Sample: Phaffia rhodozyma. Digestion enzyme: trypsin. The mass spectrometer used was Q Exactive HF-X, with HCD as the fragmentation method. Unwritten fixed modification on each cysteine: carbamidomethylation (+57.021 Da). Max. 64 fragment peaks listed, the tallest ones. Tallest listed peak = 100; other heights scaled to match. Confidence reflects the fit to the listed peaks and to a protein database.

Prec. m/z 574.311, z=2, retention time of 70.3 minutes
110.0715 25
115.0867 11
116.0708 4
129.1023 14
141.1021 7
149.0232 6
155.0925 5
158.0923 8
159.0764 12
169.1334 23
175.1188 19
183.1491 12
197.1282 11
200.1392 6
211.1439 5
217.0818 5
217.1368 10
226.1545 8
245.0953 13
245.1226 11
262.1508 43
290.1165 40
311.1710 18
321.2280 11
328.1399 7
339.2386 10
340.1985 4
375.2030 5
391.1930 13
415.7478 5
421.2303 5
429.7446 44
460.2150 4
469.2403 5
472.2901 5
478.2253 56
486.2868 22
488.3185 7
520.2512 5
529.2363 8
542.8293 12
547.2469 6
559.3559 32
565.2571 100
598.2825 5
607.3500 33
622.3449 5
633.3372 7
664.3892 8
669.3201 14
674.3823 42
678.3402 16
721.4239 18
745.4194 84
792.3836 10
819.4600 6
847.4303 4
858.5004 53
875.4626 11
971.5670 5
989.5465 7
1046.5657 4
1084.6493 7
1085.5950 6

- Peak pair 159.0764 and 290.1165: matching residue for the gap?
  The distance between the peaks is 131.0401, which fits the residue mass of methionine (M), 131.0405.

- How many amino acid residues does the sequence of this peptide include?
  Number of residues: 11.

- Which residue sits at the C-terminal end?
  That is arginine (R).

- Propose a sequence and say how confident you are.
    TGMLADASIIR [confident, 99%]

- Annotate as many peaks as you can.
  y1	175.1188
y4	488.3185
y5	559.3559
y6	674.3823
y7	745.4194
y8	858.5004
y9	989.5465
y10	1046.5657
b2	159.0764
b3	290.1165
y1-NH3	158.0923

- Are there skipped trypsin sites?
  No, none.

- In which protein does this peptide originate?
  Phosphomethylpyrimidine kinase (A0A0F7SIK5), residues 77 to 87.

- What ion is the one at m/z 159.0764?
  m/z 159.0764 represents b2, namely the first 2 residues (TG), charge 1+.

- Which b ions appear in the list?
  b2 and b3.